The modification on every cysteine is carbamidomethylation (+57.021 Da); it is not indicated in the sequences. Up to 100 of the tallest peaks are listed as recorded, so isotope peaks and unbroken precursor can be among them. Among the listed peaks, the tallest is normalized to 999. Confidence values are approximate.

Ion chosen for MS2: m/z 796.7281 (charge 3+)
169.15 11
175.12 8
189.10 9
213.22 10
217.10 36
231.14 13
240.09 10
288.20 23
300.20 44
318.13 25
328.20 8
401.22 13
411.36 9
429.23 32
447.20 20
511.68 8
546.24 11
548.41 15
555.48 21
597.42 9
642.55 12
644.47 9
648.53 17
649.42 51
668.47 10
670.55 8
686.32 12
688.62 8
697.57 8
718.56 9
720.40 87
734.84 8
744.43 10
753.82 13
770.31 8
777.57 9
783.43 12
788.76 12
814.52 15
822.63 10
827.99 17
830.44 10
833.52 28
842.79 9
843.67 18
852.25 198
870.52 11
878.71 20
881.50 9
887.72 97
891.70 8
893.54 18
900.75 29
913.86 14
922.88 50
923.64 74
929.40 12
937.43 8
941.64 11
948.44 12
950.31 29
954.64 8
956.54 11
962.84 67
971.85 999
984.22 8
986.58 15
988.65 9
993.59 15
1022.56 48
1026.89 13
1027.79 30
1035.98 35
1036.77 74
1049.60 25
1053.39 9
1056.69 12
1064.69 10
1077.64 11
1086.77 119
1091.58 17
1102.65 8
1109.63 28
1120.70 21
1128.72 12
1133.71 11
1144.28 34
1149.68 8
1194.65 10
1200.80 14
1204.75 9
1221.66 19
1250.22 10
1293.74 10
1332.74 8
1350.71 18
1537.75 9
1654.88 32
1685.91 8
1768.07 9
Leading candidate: TDTEPAAPVRETAESIATMEIR, probability 99%
Modifications: none
Elemental formula: C99H166N28O38S
Mass error: -0.6 ppm
Explained intensity: 61%
Cleavages seen: 13 of 21
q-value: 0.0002
Precursor neutral mass: 2387.162 Da
Fragment annotation: 288.20: y2 | 649.42: y5 | 720.40: y6 | 833.52: y7 | 1049.60: y9 | 1120.70: y10 | 852.25: y15^2 | 887.72: y16^2 | 922.88: y17^2 | 971.85: y18^2 | 1035.98: y19^2 | 1086.77: y20^2 | 1144.28: y21^2 | 217.10: b2 | 318.13: b3 | 878.71: y16-18^2 | 300.20: b3-18 | 429.23: b4-18

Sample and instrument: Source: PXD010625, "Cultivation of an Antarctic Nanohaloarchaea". The proteins were cleaved with trypsin. Instrument of acquisition: Orbitrap Fusion Lumos. Expect fragment mass errors of up to 0.5 m/z.